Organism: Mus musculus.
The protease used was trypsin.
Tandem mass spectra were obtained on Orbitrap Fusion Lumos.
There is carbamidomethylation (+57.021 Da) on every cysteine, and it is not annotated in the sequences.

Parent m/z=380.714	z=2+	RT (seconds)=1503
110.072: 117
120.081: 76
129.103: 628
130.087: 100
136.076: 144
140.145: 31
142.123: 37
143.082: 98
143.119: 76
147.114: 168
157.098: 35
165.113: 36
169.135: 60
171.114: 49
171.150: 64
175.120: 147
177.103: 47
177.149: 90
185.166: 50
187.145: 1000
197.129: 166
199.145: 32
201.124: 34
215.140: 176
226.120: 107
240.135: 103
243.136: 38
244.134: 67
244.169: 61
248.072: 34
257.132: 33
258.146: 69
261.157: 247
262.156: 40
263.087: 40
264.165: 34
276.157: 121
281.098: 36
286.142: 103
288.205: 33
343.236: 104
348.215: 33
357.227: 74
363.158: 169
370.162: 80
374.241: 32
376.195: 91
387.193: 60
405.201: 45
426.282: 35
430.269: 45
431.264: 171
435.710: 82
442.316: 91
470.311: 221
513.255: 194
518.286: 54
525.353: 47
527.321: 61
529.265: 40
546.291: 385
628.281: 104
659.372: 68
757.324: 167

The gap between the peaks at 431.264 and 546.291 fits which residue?
The observed gap, 115.027, agrees with the residue mass of aspartate (D), 115.027.

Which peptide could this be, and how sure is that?
TLDGLNK (confidence 0.99)

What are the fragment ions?
187.145: a2, 129.103: y1-H2O, 546.291: y5, 261.157: y2, 215.140: b2, 431.264: y4, 147.114: y1, 197.129: b2-H2O, 286.142: LDG internal, 130.087: y1-NH3, 659.372: y6, 387.193: b4, 529.265: y5-NH3, 374.241: y3

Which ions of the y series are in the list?
y1, y2, y3, y4, y5 and y6.